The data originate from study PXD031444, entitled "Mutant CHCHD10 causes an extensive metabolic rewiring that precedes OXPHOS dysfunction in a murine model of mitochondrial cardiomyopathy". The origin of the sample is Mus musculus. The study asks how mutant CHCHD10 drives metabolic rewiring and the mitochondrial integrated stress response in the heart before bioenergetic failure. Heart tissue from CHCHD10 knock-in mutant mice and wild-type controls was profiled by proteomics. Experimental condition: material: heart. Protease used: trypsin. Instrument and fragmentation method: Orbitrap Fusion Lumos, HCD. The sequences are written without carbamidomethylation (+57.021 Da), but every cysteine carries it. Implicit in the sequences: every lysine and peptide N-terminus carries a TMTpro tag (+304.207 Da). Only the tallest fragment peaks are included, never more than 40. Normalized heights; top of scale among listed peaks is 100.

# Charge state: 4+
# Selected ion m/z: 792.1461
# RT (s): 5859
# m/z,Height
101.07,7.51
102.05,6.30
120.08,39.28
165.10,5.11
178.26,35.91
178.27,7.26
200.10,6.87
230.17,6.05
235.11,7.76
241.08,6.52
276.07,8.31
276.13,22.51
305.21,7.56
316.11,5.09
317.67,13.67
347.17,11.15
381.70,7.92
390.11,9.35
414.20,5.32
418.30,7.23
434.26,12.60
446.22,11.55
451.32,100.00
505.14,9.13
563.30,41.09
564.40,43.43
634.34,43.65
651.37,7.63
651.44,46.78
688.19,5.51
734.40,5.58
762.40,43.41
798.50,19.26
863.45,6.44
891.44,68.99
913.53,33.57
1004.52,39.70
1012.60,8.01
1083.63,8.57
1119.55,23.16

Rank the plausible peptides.
EEAQEIDCNDEAVFQAVDFSLK
Confidence: 0.99
Not ruled out: n/a

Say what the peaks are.
451.32: y1, 891.44: b5, 651.44: y3, 634.34: b3, 564.40: y2, 762.40: b4, 563.30: b2, 1004.52: b6, 120.08: Imm-F, 913.53: y5, 1119.55: b7, 276.13: internal FQ, 798.50: y4, 434.26: b1, 347.17: internal FQA, 390.11: internal DCN, 505.14: internal DCND, 1083.63: y7, 276.07: internal DC, 1012.60: y6, 235.11: internal FS, 305.21: tag ion, 101.07: Imm-Q, 200.10: internal AQ, 863.45: a5, 102.05: Imm-E, 734.40: a4, 414.20: internal QAVD, 316.11: internal DEA

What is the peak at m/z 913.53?
The peak at m/z 913.53 is assigned to y5, which represents the last 5 residues (DFSLK), charge 1+.

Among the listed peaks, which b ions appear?
b1, b2, b3, b4, b5, b6 and b7.